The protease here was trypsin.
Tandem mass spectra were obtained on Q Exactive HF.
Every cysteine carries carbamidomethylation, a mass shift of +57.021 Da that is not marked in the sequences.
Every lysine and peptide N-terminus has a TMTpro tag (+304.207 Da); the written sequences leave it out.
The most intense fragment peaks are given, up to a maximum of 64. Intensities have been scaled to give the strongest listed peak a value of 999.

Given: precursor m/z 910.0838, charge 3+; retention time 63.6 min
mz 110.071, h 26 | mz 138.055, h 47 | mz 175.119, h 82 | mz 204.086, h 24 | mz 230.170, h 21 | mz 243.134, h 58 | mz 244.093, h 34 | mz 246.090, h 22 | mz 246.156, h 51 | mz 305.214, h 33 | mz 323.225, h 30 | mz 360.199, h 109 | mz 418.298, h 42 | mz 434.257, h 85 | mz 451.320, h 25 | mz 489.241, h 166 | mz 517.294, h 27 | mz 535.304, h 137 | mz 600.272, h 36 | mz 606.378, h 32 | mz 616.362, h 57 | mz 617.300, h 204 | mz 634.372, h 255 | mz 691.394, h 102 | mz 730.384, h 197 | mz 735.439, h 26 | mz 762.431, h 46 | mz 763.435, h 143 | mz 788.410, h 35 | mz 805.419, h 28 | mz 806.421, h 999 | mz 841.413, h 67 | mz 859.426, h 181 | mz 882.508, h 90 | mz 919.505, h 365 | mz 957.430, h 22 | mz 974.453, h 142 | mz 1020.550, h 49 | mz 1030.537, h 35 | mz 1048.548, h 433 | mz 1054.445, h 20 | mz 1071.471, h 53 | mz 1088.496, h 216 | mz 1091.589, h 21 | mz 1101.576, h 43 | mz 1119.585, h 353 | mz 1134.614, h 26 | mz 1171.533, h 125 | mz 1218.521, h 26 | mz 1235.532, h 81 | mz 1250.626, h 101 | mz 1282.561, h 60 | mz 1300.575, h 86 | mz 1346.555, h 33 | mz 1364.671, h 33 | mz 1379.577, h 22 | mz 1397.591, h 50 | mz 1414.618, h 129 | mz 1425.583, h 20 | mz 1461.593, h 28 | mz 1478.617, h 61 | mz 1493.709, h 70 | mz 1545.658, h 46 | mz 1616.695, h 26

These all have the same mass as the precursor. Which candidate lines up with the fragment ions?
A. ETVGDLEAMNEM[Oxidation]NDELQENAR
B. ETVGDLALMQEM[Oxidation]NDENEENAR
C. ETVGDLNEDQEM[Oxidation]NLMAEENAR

A = ETVGDLEAMNEM[Oxidation]NDELQENAR. Compare the matched b and y ions: 22 for A, 10 for B and 10 for C.

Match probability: 99%
Peak annotations: 806.42 (b5) | 1048.55 (b7) | 919.51 (b6) | 1119.59 (b8) | 634.37 (b3) | 1088.50 (y9) | 617.30 (y5) | 730.38 (y6) | 859.43 (y7) | 489.24 (y4) | 974.45 (y8) | 535.30 (b2) | 1414.62 (y12-CH4SO) | 1171.53 (y10-CH4SO) | 360.20 (y3) | 691.39 (b4) | 1250.63 (b9) | 1300.58 (y11-CH4SO) | 434.26 (b1) | 175.12 (y1) | 1235.53 (y10) | 1493.71 (b11) | 841.41 (y7-H2O) | 1478.62 (y12) | 243.13 (internal-LE) | 616.36 (b3-H2O) | 1071.47 (y9-NH3) | 246.16 (y2) | 1020.55 (a7) | 1545.66 (y13-CH4SO) | 1101.58 (b8-H2O) | 600.27 (y5-NH3) | 1030.54 (b7-H2O) | 788.41 (b5-H2O) | 244.09 (internal-NE) | 1364.67 (b10) | 305.21 (tag ion) | 1346.56 (y11-H2O) | 606.38 (a3) | 1461.59 (y12-NH3) | 517.29 (b2-H2O) | 1616.70 (y14-CH4SO) | 957.43 (y8-NH3) | 246.09 (internal-MN) | 1091.59 (a8)